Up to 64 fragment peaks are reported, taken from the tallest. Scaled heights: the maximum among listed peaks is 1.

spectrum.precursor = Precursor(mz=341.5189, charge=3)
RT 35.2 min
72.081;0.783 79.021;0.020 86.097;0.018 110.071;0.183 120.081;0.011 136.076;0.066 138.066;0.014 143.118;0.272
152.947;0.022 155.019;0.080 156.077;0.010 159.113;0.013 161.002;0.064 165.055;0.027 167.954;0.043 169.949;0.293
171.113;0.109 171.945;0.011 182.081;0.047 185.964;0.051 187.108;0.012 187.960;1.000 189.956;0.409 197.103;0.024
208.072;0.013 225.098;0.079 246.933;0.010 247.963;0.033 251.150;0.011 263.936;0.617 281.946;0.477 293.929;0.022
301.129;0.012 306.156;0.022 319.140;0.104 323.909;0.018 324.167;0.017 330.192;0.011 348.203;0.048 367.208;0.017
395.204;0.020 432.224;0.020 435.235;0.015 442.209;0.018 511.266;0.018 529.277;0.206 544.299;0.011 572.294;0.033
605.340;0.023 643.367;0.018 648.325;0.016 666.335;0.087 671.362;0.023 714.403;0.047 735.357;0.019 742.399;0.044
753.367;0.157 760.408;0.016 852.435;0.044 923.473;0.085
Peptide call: VAVSHPLHY (confident, 99%)
Mods: none
Mass error: +0.3 ppm
Bonds covered: 8 of 8
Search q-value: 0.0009
Protein: Olfactory receptor 2V1 (OR2V1, Q8NHB1)
Residues: 125-133
Order not shown by the fragments: none
Ions assigned: 72.08: Imm-V; 143.12: a2; 529.28: y4; 110.07: Imm-H; 753.37: y6; 171.11: b2; 319.14: y2; 666.34: y5; 923.47: y8; 136.08: Imm-Y; 348.20: internal-HPL; 182.08: y1; 852.44: y7; 306.16: internal-VSH-18; 395.20: internal-AVSH; 432.22: y3; 735.36: y6-18; 86.10: Imm-L/I; 511.27: y4-18; 324.17: internal-VSH; 435.24: internal-SHPL; 301.13: y2-18

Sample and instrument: The study covers Homo sapiens and Human immunodeficiency virus 1. Sample conditions: strain: CD4.221-C*12:02; material: B lymphoblastoid cells; treatment: HIV-1 NL4-3 PolV472A infection; genotype: virus Pol V472A mutant; time: 3 days post infection; extract: HLA class I peptides (W6/32 immunoprecipitation); fraction: even fraction pool. No enzymatic digestion preceded the measurement of these peptides. Acquisition was done on Q Exactive HF.